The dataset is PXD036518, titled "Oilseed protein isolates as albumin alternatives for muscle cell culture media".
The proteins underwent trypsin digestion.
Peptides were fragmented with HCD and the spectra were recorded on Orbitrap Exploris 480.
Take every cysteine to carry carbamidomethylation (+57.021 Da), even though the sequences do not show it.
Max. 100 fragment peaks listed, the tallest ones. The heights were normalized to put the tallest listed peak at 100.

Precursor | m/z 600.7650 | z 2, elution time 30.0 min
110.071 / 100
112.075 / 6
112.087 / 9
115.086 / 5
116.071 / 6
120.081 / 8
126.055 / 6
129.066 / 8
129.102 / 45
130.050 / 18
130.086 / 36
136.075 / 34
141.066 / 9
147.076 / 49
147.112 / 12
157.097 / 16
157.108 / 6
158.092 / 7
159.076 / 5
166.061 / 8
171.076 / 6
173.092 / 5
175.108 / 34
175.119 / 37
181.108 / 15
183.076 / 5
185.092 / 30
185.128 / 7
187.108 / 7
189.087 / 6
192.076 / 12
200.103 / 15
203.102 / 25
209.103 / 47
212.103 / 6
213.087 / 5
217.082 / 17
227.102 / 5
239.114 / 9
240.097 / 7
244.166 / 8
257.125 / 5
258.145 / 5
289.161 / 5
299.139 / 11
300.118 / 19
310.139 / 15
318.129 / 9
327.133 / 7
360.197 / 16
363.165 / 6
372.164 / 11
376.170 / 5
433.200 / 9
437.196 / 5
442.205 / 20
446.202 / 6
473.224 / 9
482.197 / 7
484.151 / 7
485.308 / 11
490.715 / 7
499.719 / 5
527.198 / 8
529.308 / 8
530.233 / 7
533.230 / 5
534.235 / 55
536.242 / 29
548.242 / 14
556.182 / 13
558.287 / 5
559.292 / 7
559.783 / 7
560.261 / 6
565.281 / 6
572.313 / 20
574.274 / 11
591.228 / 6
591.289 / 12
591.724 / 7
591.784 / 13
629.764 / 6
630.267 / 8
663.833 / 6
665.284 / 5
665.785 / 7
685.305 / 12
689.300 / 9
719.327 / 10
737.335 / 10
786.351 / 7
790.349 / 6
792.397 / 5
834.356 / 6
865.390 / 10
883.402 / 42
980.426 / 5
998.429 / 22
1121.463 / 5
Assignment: TTDPTHHTYQ
Match confidence: 0.99
Next best: none found
Modified residues: none; Theoretical neutral mass: 1199.5207 Da; Precursor mass error: -4.4 ppm; Share of listed intensity explained: 42%; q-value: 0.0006; Specificity: one end was not made by the enzyme
Assigned peaks: y1 147.076 | y2 310.139 | y4 548.242 | y5 685.305 | y6 786.351 | y7 883.402 | y7(2+) 442.205 | y8 998.429 | y8(2+) 499.719 | b2 203.102 | b3 318.129 | b7 790.349 | b8(2+) 446.202 | y1-H2O 129.066 | y1-NH3 130.050 | y4-H2O 530.233 | y7-H2O 865.390 | y7-H2O(2+) 433.200 | y8-H2O 980.426 | y8-H2O(2+) 490.715 | b2-H2O 185.092 | b3-H2O 300.118 | b8-H2O(2+) 437.196 | a2 175.108 | internal THH 376.170 | internal PTHH 473.224 | internal PTHHT 574.274 | internal PTHHTY 737.335 | immonium H 110.071 | immonium Y 136.075